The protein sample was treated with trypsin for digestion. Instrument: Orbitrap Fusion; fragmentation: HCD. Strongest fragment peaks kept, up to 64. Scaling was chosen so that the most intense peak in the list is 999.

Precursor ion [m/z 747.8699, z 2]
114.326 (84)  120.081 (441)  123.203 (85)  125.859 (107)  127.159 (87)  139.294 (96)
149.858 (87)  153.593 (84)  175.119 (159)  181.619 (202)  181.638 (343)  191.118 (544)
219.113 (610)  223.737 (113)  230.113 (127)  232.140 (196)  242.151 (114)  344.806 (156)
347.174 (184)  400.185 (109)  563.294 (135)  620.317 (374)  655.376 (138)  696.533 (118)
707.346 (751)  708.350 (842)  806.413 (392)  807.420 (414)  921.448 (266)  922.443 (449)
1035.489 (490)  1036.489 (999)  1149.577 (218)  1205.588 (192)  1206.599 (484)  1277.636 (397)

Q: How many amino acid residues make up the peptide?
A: Residues: 15.

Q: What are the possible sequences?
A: AFAGLNDVSGPSFGR
How sure: high, 99%

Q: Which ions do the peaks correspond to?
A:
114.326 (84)[?]  120.081 (441)[F immonium]  123.203 (85)[?]  125.859 (107)[?]  127.159 (87)[?]  139.294 (96)[?]
149.858 (87)[?]  153.593 (84)[?]  175.119 (159)[y1]  181.619 (202)[?]  181.638 (343)[?]  191.118 (544)[a2]
219.113 (610)[b2]  223.737 (113)[?]  230.113 (127)[?]  232.140 (196)[y2]  242.151 (114)[internal AGL]  344.806 (156)[?]
347.174 (184)[b4]  400.185 (109)[internal GLND]  563.294 (135)[y5]  620.317 (374)[y6]  655.376 (138)[?]  696.533 (118)[?]
707.346 (751)[y7]  708.350 (842)[?]  806.413 (392)[y8]  807.420 (414)[?]  921.448 (266)[y9]  922.443 (449)[?]
1035.489 (490)[y10]  1036.489 (999)[?]  1149.577 (218)[?]  1205.588 (192)[y12]  1206.599 (484)[?]  1277.636 (397)[?]